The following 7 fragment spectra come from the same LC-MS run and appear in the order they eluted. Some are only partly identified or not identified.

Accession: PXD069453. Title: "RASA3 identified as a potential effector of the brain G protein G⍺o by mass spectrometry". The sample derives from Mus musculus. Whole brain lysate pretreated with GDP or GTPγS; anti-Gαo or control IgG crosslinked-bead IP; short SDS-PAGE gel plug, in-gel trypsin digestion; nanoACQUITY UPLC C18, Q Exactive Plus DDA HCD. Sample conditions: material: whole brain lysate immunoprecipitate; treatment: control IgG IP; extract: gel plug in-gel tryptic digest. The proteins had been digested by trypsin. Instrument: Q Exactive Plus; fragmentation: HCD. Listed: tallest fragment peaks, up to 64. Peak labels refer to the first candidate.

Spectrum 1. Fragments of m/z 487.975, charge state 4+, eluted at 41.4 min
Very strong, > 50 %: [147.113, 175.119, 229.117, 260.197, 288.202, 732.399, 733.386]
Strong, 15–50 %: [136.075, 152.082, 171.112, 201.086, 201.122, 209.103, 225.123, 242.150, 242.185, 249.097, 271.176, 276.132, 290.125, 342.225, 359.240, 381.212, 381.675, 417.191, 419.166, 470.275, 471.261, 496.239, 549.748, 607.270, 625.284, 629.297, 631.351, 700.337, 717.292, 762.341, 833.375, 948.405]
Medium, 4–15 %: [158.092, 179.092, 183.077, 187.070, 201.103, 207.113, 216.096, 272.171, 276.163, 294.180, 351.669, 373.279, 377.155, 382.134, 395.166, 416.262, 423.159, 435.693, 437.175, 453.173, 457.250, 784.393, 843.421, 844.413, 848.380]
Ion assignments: 147.113 (y1), 152.082 (a1), 290.125 (b2-H2O), 294.180 (y2), 351.669 (b5++), 377.155 (QEH-H2O internal), 381.212 (y3), 381.675 (y6++), 382.134 (HED internal), 395.166 (QEH internal), 417.191 (y7++), 419.166 (b3-H2O), 435.693 (b7-H2O++), 437.175 (b3), 453.173 (DAHE internal), 496.239 (y4), 549.748 (b9-H2O++), 607.270 (y5-H2O), 625.284 (y5), 762.341 (y6), 833.375 (y7), 948.405 (y8)
Peptide call: [Acetyl]-HQEHKGEIDAHEDSFK (0.75) / anything else (0.25)

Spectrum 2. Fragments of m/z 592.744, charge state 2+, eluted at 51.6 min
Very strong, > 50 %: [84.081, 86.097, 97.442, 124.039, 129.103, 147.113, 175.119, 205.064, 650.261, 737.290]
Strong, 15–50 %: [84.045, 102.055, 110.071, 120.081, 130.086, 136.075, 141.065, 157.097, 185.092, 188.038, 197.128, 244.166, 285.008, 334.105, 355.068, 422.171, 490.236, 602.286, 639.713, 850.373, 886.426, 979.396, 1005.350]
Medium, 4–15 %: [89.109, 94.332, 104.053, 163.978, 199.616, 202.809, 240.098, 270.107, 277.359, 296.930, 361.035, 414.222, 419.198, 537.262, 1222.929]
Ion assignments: 84.045 (immonium E-H2O), 84.081 (immonium K-NH3), 86.097 (immonium L/I), 102.055 (immonium E), 104.053 (immonium M), 129.103 (y1-H2O), 130.086 (y1-NH3), 141.065 (b2-CH4SO), 147.113 (y1), 205.064 (b2), 270.107 (b3-CH4SO), 334.105 (b3), 422.171 (y3), 650.261 (y5), 737.290 (y6), 850.373 (y7)
Peptide call: GM[Oxidation]EISPMC[Carbamidomethyl]DK picked at isotope +1 (0.99)

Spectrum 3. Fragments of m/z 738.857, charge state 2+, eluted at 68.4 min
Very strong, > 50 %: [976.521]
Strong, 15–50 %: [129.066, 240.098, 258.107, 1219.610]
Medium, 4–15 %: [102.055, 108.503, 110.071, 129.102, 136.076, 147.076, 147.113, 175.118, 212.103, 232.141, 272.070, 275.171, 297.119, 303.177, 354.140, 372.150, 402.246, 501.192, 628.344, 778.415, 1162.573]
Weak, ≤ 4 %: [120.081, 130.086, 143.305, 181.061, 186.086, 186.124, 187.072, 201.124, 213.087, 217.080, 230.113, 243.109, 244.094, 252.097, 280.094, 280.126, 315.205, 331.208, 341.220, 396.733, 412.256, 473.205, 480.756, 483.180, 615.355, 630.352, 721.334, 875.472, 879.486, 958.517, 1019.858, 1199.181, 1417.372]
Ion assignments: 102.055 (a1), 136.076 (immonium Y), 175.118 (y1), 186.086 (QG internal), 187.072 (GE internal), 230.113 (a2), 232.141 (y2), 240.098 (b2-H2O), 243.109 (QGG internal), 244.094 (GGE internal), 258.107 (b2), 297.119 (b3-H2O), 331.208 (y3), 354.140 (b4-H2O), 372.150 (b4), 402.246 (y4), 483.180 (b5-H2O), 501.192 (b5), 615.355 (y6), 778.415 (y7), 958.517 (y9-H2O), 976.521 (y9), 1162.573 (y11), 1219.610 (y12)
Peptide call: [Acetyl]-SQGGEPTYNVAVGR (0.85) / anything else (0.15)

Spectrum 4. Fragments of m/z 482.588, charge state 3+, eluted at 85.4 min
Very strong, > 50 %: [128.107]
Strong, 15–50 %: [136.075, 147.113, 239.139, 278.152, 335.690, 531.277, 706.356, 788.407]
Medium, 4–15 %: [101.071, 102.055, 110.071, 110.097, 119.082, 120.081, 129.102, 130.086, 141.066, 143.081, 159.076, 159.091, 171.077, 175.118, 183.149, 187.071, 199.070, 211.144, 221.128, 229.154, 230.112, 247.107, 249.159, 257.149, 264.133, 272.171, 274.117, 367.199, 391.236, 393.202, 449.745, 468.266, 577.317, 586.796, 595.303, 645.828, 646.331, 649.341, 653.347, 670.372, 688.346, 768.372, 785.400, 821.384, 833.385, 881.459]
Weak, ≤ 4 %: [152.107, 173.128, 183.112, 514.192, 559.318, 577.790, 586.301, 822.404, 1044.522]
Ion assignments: 101.071 (immonium Q), 128.107 (a1), 136.075 (immonium Y), 175.118 (y1), 229.154 (a2), 230.112 (TQ internal), 239.139 (b2-H2O), 257.149 (b2), 272.171 (y2), 335.690 (y6++), 367.199 (b3-H2O), 393.202 (y7++), 449.745 (y8++), 468.266 (y4-NH3), 531.277 (y9++), 586.301 (y10-H2O++), 586.796 (y10-NH3++), 595.303 (y10++), 645.828 (y11++), 646.331 (y11++ isotope), 653.347 (y6-NH3), 670.372 (y6), 768.372 (y7-NH3), 785.400 (y7), 881.459 (y8-NH3), 1044.522 (y9-NH3)
Peptide call: [Acetyl]-LTQYIDGQGRPR (0.90)

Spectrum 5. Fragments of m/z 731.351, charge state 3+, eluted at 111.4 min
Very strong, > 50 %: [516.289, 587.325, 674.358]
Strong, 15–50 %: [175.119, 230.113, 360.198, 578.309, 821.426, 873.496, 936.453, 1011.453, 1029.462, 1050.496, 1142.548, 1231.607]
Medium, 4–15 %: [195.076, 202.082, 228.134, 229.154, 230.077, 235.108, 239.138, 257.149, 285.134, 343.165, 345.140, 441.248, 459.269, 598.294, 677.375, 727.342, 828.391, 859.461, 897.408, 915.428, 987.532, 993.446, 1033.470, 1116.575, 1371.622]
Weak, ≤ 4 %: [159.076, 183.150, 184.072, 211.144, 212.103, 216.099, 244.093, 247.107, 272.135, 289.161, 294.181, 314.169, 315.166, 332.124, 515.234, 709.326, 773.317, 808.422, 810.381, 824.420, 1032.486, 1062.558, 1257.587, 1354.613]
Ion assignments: 159.076 (TG internal), 175.119 (y1), 184.072 (SN-H2O internal), 202.082 (SN internal), 216.099 (SAG internal), 228.134 (NI internal), 229.154 (a2), 230.077 (ND internal), 235.108 (FS internal), 239.138 (b2-H2O), 257.149 (b2), 272.135 (y2-NH3), 285.134 (FH internal), 289.161 (y2), 314.169 (b3), 315.166 (SNI internal), 360.198 (y3), 459.269 (y4), 515.234 (b9++), 516.289 (y5), 587.325 (y6), 598.294 (b5), 674.358 (y7), 709.326 (b6-H2O), 727.342 (b6), 810.381 (b7-H2O), 821.426 (y8), 828.391 (b7), 897.408 (b8-H2O), 915.428 (b8), 936.453 (y9), 1011.453 (b9-H2O), 1029.462 (b9), 1032.486 (y10-H2O), 1033.470 (y10-NH3), 1050.496 (y10), 1142.548 (b10), 1371.622 (b12)
Peptide call: [Acetyl]-LTGFHETSNINDFSAGVANR (0.90)

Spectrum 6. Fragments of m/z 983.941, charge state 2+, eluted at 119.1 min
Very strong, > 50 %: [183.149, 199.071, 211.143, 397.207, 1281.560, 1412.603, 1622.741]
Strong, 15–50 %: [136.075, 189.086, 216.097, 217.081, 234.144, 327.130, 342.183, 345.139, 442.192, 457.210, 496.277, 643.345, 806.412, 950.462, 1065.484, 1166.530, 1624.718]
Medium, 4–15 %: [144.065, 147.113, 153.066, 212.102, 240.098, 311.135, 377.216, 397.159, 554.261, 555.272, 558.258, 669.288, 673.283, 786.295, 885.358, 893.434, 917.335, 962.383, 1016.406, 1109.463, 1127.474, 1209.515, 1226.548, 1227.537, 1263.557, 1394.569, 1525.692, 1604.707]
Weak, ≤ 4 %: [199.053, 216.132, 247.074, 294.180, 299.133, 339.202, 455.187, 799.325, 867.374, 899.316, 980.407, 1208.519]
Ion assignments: 136.075 (immonium Y), 147.113 (y1), 183.149 (PI-CO internal), 189.086 (a2), 199.071 (b2-H2O), 211.143 (PI internal), 216.132 (y2-H2O), 217.081 (b2), 234.144 (y2), 247.074 (MD internal), 327.130 (b3-H2O), 339.202 (QPI internal), 342.183 (PIM internal), 345.139 (b3), 397.207 (y3), 442.192 (b4), 457.210 (PIMD internal), 496.277 (y4), 555.272 (b5), 558.258 (PIMDT internal), 643.345 (y5), 669.288 (b6-NH3), 673.283 (PIMDTD internal), 806.412 (y6), 885.358 (b8-NH3), 893.434 (y7), 950.462 (y8), 1065.484 (y9), 1166.530 (y10), 1263.557 (y11-H2O), 1281.560 (y11), 1412.603 (y12), 1525.692 (y13), 1604.707 (y14-H2O), 1622.741 (y14)
Peptide call: N[Deamidated]TQPIMDTDGSYFVYSK (0.85) / NTQ[Deamidated]PIMDTDGSYFVYSK (0.10)
Positional isomers that this scan does not fully resolve.

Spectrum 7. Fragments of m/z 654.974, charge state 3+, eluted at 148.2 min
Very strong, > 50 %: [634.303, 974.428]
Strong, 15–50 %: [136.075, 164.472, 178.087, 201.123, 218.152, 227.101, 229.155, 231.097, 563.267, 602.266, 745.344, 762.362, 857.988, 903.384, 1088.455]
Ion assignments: 201.123 (y2-NH3), 218.152 (y2), 231.097 (b2), 563.267 (y5), 602.266 (b5), 634.303 (y6), 762.362 (y7), 1088.455 (b9)
Peptide call: TQ[Deamidated]LEELEDELQATEDAK (0.90)